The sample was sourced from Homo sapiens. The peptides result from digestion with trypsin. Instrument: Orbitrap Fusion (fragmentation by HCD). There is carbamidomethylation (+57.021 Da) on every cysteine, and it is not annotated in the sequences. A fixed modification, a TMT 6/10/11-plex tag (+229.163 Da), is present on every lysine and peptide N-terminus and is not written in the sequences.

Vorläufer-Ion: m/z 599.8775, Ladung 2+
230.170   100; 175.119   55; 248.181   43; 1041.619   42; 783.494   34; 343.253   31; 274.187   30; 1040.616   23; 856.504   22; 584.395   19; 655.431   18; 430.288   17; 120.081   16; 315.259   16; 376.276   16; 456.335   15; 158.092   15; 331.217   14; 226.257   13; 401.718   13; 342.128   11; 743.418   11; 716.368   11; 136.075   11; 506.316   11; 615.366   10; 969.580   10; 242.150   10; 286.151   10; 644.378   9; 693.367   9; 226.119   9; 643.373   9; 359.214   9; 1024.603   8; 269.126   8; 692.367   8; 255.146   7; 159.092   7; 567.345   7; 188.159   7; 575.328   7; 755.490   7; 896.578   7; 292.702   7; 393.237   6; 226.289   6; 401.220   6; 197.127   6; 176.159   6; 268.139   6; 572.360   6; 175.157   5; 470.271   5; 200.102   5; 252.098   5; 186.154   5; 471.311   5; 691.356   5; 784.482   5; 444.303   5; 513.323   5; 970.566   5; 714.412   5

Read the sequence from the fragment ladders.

Converting the precursor at m/z 599.8775 (2+) to neutral mass gives 1197.740 Da.

With water plus a proton (19.018) as the starting point, the y ladder from the C-terminus reads:
y1 175.119: +156.101 = R
y ion 615.366: +440.247 = a stretch that the mass alone does not identify
y ion 743.418: +128.052 = Q
y ion 856.504: +113.086 = L/I
Gap between the last y ion and the whole peptide (MH+): 342.24 = L/I with the terminal +229.16

Reading the b ions from the N-terminus, with a proton (1.007) as the start:
b1 343.253: +342.246 = L/I with the terminal +229.16
b2 456.335: +113.082 = L/I
b3 584.395: +128.060 = Q
b4 655.431: +71.036 = A
b5 783.494: +128.063 = Q
b6 896.578: +113.084 = L/I
From the end of the b ladder to the whole peptide (MH+, less water): 284.16 = a gap that may be Q + R (this step gives no order)

Across the two ladders, b 896.578 to the complement of y 175.119: 128.06 = Q

The assignment is LLQAQIQR, and calculation gives its mass as 1197.740 Da. Caveat: nothing in these steps tells L from I.

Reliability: very high, 99%
Annotation: cleaved tag (230.170) | y1 (175.119) | b5 (783.494) | b1 (343.253) | y7 (856.504) | b3 (584.395) | b4 (655.431) | a1 (315.259) | b2 (456.335) | y1-17 (158.092) | y6 (743.418) | y5 (615.366) | y2-17 (286.151) | b6 (896.578)